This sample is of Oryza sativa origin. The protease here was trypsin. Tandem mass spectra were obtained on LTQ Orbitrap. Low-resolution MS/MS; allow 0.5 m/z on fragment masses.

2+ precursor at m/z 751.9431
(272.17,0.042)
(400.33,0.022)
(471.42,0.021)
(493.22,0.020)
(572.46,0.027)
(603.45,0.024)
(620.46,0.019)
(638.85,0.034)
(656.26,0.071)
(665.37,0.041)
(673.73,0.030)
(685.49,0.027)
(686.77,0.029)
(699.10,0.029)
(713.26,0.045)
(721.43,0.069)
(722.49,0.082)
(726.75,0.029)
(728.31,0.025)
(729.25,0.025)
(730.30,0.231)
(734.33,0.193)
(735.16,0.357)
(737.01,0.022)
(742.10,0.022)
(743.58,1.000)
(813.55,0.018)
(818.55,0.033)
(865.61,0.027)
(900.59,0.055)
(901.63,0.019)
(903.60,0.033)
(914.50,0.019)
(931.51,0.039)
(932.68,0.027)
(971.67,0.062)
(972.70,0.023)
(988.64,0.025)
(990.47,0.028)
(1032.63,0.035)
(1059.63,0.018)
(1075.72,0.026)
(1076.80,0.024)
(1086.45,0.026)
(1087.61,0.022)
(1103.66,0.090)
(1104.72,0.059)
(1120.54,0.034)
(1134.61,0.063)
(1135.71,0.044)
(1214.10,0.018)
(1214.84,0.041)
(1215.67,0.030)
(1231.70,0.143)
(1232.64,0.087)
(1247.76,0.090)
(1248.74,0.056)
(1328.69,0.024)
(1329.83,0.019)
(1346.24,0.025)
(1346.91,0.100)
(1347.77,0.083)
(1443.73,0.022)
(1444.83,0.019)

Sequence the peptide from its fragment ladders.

With m/z 751.9431 and charge 2+, the precursor has a neutral mass of 1501.872 Da.

y ions in order from the C-terminus, measured from water plus a proton (19.018):
y2 272.17: +253.15 = tentatively P + R, order unknown
y3 400.33: +128.16 = K/Q
y4 471.42: +71.09 = A
y5 572.46: +101.04 = T
y6 685.49: +113.03 = L/I
y7 813.55: +128.06 = K/Q
y8 900.59: +87.04 = S
y9 971.67: +71.08 = A
y10 1134.61: +162.94 = Y
y11 1247.76: +113.15 = L/I
y12 1346.91: +99.15 = V
From the last y ion to the intact peptide (MH+): 155.97 = R

b series, read from the N-terminus, beginning at a proton (1.007):
b? 603.45: +602.44 = an unread stretch
b? 818.55: +215.10 = tentatively K/Q + S, or N + T, order unknown
b? 931.51: +112.96 = L/I
b? 1032.63: +101.12 = T
b? 1103.66: +71.03 = A
b? 1231.70: +128.04 = K/Q
Remainder from the last b ion to MH+ minus water: 253.17 = tentatively P + R, order unknown

Together the steps give RVLYAS(K/Q)LTA(K/Q){253.15}, with each open stretch written as its mass. L is written for L/I.

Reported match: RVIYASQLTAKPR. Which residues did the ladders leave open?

PR weighs 253.154, for the gap of 253.15.
Its calculated mass is 1501.873 Da, and the precursor gives 1501.872.

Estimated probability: 99%
Peak identities: 272.17 y2 | 400.33 y3 | 471.42 y4 | 572.46 y5 | 603.45 b5 | 685.49 y6 | 813.55 y7 | 818.55 b7 | 900.59 y8 | 901.63 y8 isotope | 903.60 a8 | 914.50 b8-NH3 | 931.51 b8 | 932.68 b8 isotope | 971.67 y9 | 972.70 y9 isotope | 1032.63 b9 | 1075.72 a10 | 1103.66 b10 | 1104.72 b10 isotope | 1134.61 y10 | 1135.71 y10 isotope | 1214.84 b11-NH3 | 1215.67 b11-NH3 isotope | 1231.70 b11 | 1232.64 b11 isotope | 1247.76 y11 | 1248.74 y11 isotope | 1346.91 y12 | 1347.77 y12 isotope